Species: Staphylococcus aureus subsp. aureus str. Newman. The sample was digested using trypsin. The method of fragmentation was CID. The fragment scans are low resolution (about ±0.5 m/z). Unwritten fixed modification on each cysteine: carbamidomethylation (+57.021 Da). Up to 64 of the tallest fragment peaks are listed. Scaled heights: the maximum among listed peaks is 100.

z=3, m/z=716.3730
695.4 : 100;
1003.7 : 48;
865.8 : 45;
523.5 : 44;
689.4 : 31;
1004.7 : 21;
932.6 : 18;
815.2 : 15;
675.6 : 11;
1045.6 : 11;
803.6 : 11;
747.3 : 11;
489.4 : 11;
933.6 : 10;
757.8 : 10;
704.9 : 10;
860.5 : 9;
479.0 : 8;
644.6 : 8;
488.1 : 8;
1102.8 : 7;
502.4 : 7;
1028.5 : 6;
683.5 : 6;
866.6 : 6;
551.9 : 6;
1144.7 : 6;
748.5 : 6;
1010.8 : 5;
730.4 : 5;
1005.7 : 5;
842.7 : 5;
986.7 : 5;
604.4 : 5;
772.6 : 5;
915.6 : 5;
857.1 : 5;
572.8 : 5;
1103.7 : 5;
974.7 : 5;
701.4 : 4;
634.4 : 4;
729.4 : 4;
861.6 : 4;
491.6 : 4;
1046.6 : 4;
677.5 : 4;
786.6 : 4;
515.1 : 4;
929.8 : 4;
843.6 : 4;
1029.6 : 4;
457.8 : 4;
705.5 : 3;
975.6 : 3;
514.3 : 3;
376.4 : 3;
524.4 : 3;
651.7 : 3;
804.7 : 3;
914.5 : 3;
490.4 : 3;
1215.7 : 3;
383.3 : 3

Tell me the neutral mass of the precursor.
2146.097 Da, i.e. (m/z − 1.00728) × 3.

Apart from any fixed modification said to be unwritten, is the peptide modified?
Yes. To report: acetylation on the N-terminus and oxidation on M1.

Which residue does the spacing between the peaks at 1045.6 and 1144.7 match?
A difference of 99.1 is observed; it matches valine (V), residue mass 99.1.

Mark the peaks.
376.4 [y3+ +TKK] | 489.4 [y4+ +L] | 604.4 [y5+ +D] | 675.6 [y6+ +A] | 803.6 [y7+ +Q] | 932.6 [y8+ +E] | 1003.7 [y9+ +A] | 502.4 [y9++] | 1102.8 [y10+ +V] | 551.9 [y10++] | 860.5 [b7+] | 974.7 [b8+ +N] | 1045.6 [b9+ +A] | 523.5 [b9++] | 1144.7 [b10+ +V] | 1215.7 [b11+ +A] | 772.6 [b14++ +EQA] | 914.5 [y8-H2O+] | 915.6 [y8-NH3+] | 490.4 [y4+ isotope] | 804.7 [y7+ isotope] | 861.6 [b7+ isotope] | 933.6 [y8+ isotope] | 975.6 [b8+ isotope] | 1004.7 [y9+ isotope] | 1046.6 [b9+ isotope] | 1103.7 [y10+ isotope]

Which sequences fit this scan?
[Acetyl]-M[Oxidation]NKTDLVNAVAEQADLTKK
P(correct): 98%

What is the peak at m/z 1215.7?
That peak, m/z 1215.7, is b11+: the first 11 residues (MNKTDLVNAVA), charge 1+.